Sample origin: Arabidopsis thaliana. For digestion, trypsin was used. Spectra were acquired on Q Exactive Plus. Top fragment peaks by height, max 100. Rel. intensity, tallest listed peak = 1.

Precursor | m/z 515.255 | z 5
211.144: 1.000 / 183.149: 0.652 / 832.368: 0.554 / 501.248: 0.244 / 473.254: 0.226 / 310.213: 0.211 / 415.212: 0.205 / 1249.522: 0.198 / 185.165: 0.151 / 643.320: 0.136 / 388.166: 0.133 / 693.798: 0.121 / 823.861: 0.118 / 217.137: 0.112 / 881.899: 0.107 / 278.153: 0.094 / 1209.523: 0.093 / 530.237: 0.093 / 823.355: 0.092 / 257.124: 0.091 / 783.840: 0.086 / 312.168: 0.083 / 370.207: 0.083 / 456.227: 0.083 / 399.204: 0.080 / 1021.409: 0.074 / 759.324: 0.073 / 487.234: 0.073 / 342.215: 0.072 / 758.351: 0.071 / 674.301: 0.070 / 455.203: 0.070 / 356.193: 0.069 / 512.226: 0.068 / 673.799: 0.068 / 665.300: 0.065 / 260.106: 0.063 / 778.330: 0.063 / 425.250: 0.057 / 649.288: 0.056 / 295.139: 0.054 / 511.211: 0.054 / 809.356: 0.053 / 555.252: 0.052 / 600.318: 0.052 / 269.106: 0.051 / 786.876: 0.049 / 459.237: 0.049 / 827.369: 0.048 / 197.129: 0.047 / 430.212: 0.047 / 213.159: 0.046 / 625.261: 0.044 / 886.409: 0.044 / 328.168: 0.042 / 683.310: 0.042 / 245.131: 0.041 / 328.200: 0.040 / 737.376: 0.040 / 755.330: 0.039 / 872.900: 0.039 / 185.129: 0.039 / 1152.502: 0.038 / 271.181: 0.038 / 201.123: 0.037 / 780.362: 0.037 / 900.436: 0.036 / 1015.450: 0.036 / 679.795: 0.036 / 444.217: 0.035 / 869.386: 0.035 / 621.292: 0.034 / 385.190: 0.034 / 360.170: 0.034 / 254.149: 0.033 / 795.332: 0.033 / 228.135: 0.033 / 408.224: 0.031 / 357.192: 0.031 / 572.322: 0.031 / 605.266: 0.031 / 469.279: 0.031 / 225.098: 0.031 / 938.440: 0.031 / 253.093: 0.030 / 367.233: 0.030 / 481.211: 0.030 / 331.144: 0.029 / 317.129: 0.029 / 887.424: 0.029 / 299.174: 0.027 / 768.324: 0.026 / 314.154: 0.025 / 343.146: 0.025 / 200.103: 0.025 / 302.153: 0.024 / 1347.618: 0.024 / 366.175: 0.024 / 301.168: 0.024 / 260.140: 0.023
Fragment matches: y_2 +MK = 278.153; y_3 +H = 415.212; y_4 +D = 530.237; y_5 +I = 643.320; y_6 +D = 758.351; y_7 +Q = 886.409; y_8 +E = 1015.450; y_9 +H = 1152.502; y_10 +G = 1209.523; y_10²⁺ = 605.266; y_11²⁺ +H = 673.799; y_12²⁺ +Y = 755.330; y_13²⁺ +G = 783.840; y_14²⁺ +P = 832.368; y_14³⁺ = 555.252; y_15²⁺ +V = 881.899; y_16²⁺ +L = 938.440; b_2 +IM = 245.131; b_3 +G = 302.153; b_6 +AAG = 501.248; b_7 +V = 600.318; y_2-H2O = 260.140; y_4-H2O = 512.226; y_7-NH3 = 869.386; y_14-H2O²⁺ = 823.355; y_14-NH3²⁺ = 823.861; y_15-H2O²⁺ = 872.900; a_2 = 217.137; a_6 = 473.254; a_7 = 572.322; internal GAA = 200.103; internal AGV = 228.135; internal GVP = 254.149; internal GAAG = 257.124; internal MGA = 260.106; internal VPL = 310.213; internal MGAA = 331.144; internal IDH = 366.175; internal GVPL = 367.233; internal PGYH = 455.203; y_11²⁺ iso1 = 674.301
Candidate: IMGAAGVPLVPGYHGHEQDIDHMK
How sure: very high
Next best: -
Calculated mass: 2571.2362 Da
Explained intensity: 43%
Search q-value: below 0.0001
Observed mass: 2571.239 Da